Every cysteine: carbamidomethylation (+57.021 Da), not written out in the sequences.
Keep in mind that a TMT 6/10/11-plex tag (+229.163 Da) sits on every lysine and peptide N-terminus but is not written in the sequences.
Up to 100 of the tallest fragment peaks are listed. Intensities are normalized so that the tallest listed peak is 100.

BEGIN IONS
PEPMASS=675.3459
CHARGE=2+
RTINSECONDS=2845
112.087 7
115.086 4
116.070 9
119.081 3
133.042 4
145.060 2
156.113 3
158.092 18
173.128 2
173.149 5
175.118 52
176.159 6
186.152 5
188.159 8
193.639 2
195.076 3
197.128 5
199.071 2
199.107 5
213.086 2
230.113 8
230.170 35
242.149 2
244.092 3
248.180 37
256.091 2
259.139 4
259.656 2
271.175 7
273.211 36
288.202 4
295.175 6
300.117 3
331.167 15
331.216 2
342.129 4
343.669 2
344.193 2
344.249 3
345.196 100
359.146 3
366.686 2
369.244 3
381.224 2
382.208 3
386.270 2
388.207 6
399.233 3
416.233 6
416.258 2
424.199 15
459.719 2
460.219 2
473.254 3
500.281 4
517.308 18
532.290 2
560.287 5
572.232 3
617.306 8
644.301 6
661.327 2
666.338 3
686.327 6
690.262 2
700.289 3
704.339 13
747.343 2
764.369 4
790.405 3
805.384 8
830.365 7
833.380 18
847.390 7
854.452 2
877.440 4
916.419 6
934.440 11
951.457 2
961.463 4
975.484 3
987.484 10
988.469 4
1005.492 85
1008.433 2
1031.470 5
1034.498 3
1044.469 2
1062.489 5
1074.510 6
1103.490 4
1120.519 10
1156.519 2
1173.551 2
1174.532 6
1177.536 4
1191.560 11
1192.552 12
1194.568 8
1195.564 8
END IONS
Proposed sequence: N(+0.98)AGSGSETQLR - 99%
PTMs: deamidation on N1; Molecular formula: C51[13C]4H93N16[15N]O22; Calculated monoisotopic mass: 1348.6786 Da; Error: -1.0 ppm; Share of listed intensity explained: 55%; Bond coverage: 10 of 10; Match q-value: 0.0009; Species: Homo sapiens; Order not shown by the fragments: none
Fragment ions: 175.118 [y_1], 288.202 [y_2], 416.258 [y_3], 517.308 [y_4], 790.405 [y_7], 877.440 [y_8], 1005.492 [y_10], 345.196 [b_1], 416.233 [b_2], 473.254 [b_3], 560.287 [b_4], 617.306 [b_5], 704.339 [b_6], 833.380 [b_7], 1062.489 [b_9], 158.092 [y_1-NH3], 271.175 [y_2-NH3], 399.233 [y_3-NH3], 500.281 [y_4-NH3], 987.484 [y_10-H2O], 988.469 [y_10-NH3], 686.327 [b_6-H2O], 916.419 [b_8-H2O], 1044.469 [b_9-H2O], 532.290 [a_4], 805.384 [a_7], 1034.498 [a_9], 666.338 [precursor-H2O 2+], 145.060 [internal-GS], 230.113 [internal-TQ], 242.149 [internal-QL], 112.087 [Imm-R-NH3], 230.170 [tag ion]

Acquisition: The sample originates from Homo sapiens. Digestion was done with trypsin. The instrument was Q Exactive.